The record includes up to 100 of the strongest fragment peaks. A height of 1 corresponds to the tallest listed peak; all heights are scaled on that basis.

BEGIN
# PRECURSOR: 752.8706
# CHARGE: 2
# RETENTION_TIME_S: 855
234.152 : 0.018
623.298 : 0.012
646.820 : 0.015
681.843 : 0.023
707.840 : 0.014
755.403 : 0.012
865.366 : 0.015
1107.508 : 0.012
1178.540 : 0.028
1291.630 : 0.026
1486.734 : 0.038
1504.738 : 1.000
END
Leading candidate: AAALANKDC(+57.02)GAIDSK (confidence 90%)
Formula: C61H105N19O23S; Calculated monoisotopic mass: 1503.7351 Da; Precursor error: -5.6 ppm; Explained intensity: 92%; Cleavages seen: 6 of 14; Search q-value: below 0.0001; Source protein: Aspartate ammonia-lyase (SAMN05444388_104181, A0A1M5MI42); Position in protein: 56-70; Observed mass: 1503.727 Da; Order not shown by the fragments: N6-K7, C9-K15
Fragment matches:
y13++	681.843
b8	755.403
y8	865.366
y10	1107.508
y11	1178.540
y12	1291.630
prec	1504.738

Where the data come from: The biological material was derived from Flavobacterium johnsoniae. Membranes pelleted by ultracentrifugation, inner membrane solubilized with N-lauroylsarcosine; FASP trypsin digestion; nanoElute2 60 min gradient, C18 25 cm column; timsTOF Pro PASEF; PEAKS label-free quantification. Digestion: trypsin. The peptides were measured on timsTOF Pro.